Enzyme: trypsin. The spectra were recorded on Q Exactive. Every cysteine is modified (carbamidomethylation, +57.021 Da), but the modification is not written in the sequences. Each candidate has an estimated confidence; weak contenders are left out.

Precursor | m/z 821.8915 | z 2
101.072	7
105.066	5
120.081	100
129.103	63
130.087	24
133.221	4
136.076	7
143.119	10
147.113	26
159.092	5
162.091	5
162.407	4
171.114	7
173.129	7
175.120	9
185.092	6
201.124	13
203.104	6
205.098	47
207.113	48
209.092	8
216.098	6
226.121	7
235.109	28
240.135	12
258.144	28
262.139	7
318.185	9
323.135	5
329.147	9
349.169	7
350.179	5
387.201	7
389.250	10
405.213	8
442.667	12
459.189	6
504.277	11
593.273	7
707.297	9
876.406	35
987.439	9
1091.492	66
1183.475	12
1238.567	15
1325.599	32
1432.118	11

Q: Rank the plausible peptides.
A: FGISFSQNEEDNKK
Probability: 99%

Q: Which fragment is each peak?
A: y1 +K = 147.113 | y3 +NK = 389.250 | y4 +D = 504.277 | y7 +NEE = 876.406 | y9 +SQ = 1091.492 | y10 +F = 1238.567 | y11 +S = 1325.599 | b2 +FG = 205.098 | b3 +I = 318.185 | b4 +S = 405.213 | y1-18 = 129.103 | y1-17 = 130.087 | y8-17 = 987.439 | b4-18 = 387.201 | internal-GI-28 = 143.119 | internal-GI = 171.114 | internal-IS-28 = 173.129 | internal-IS = 201.124 | internal-SF-28 = 207.113 | internal-SQ = 216.098 | internal-SF = 235.109 | internal-GIS-18 = 240.135 | internal-GIS = 258.144 | Q immonium = 101.072 | F immonium = 120.081

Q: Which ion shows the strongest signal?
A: Identity of m/z 120.081: F immonium - the immonium ion of phenylalanine.

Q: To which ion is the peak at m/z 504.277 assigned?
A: The peak at m/z 504.277 is the ion y4, which here means the last 4 residues (DNKK), charge 1+.

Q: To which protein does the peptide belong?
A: Acyl carrier protein (HMPREF9195_00711, A0AA87NRA5, Treponema medium), residues 60 to 73.

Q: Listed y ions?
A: y1, y3, y4, y7, y9, y10 and y11.